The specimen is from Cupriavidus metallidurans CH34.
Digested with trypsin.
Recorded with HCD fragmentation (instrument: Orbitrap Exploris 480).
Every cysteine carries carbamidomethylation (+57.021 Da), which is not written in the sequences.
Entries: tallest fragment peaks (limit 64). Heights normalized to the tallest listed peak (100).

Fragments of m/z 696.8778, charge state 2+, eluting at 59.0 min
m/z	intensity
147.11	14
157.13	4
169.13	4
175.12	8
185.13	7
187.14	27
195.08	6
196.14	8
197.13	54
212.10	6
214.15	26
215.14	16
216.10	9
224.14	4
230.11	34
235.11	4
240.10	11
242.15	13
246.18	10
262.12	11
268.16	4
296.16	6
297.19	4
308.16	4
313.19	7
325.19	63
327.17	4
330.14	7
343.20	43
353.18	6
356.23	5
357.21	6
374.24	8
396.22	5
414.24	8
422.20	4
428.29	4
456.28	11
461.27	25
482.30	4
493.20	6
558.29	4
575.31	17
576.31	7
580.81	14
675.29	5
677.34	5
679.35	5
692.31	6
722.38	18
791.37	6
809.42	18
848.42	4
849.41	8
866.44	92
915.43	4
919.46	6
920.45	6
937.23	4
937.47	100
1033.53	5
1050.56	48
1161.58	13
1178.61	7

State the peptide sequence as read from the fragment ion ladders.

The precursor, m/z 696.8778 with charge state 2+, has neutral mass 1391.741 Da.

Series: y; read from: C-terminus; start: water plus a proton (19.018):
y1 147.11: +128.09 = K
y2 246.18: +99.07 = V
y3 374.24: +128.06 = Q
y4 461.27: +87.03 = S
y5 575.31: +114.04 = N
y6 722.38: +147.07 = F
y7 809.42: +87.04 = S
y8 866.44: +57.02 = G
y9 937.47: +71.03 = A
y10 1050.56: +113.09 = L/I
y11 1178.61: +128.05 = Q
Final y -> MH+: 214.14 = perhaps L/I + T (order unknown)

The b series is read from the N-terminus and starts from a proton (1.007):
b2 215.14: +214.13 = perhaps L/I + T (order unknown)
b3 343.20: +128.06 = Q
b4 456.28: +113.08 = L/I

Putting the steps together: [214.13 Da]QLAGSFNSQVK. This is not a full sequence. Read L as L or I.

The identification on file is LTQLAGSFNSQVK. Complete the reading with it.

Gap 214.13 -> LT (214.132)
Total: 1391.741 Da calculated, 1391.741 Da from the precursor.

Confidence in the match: 0.99
Marked peaks: y1 = 147.11, int. LA-CO = 157.13, int. LA = 185.13, a2 = 187.14, b2-H2O = 197.13, int. TQ-H2O = 212.10, int. QL-CO = 214.15, b2 = 215.14, int. SQ = 216.10, int. TQ = 230.11, int. SF = 235.11, int. QL = 242.15, y2 = 246.18, int. FN = 262.12, int. QLA = 313.19, b3-H2O = 325.19, int. NSQ = 330.14, b3 = 343.20, y6-NH3(2+) = 353.18, y3-NH3 = 357.21, y3 = 374.24, int. TQLA = 414.24, a4 = 428.29, b4 = 456.28, y4 = 461.27, y5-NH3 = 558.29, y5 = 575.31, y11-H2O(2+) = 580.81, y6 = 722.38, y7 = 809.42, y8-H2O = 848.42, y8-NH3 = 849.41, y8 = 866.44, y9-H2O = 919.46, y9-NH3 = 920.45, y9 = 937.47, y10-NH3 = 1033.53, y10 = 1050.56, y11-NH3 = 1161.58, y11 = 1178.61